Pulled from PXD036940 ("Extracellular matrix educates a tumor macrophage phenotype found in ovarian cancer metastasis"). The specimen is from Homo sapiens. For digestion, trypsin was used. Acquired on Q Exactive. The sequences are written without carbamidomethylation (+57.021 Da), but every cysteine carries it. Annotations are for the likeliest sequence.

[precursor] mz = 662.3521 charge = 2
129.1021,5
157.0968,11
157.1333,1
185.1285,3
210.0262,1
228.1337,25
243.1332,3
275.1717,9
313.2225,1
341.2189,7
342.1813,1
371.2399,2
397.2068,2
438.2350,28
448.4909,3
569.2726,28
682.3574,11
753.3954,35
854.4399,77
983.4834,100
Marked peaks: 275.1717: y3 | 438.2350: y4 | 569.2726: y5 | 682.3574: y6 | 753.3954: y7 | 854.4399: y8 | 983.4834: y9 | 157.0968: b1 | 228.1337: b2 | 341.2189: b3 | 129.1021: a1 | 313.2225: a3 | 157.1333: internal AL-CO | 185.1285: internal AL | 243.1332: internal LE
Possible sequences: {"(carb)-LALETALMYGAK": "fairly confident"}
Modifications: carbamylation on the N-terminus
Chemical formula: C59H98N14O18S
Precursor mass error: -0.6 ppm
From protein: Coagulation factor XIII A chain (F13A1, P00488)
Location: 493-504
Precursor neutral mass: 1322.690 Da
Stretches of unproven order: G10-K12